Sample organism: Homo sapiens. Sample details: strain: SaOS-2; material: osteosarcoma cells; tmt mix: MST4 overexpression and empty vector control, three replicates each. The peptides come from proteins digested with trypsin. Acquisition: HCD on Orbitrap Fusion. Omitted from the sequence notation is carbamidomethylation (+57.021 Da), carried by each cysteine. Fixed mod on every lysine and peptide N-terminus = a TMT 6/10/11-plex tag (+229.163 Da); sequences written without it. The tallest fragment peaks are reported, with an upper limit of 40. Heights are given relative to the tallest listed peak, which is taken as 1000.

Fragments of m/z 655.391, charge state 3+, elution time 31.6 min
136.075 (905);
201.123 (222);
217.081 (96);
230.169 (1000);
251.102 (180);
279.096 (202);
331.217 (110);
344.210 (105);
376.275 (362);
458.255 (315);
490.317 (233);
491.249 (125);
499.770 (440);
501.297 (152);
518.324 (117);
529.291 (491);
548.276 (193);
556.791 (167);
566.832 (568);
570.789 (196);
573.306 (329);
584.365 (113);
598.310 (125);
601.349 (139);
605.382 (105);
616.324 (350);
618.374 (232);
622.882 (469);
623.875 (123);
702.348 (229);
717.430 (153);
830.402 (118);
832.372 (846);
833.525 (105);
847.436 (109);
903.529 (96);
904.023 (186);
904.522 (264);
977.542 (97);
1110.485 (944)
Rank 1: TLSEKN[Deamidated]NITQK, leaning, 65%
Peaks accounted for: 230.169 -> cleaved tag, 566.832 -> b6++, 376.275 -> y1+, 331.217 -> b1+, 605.382 -> y3+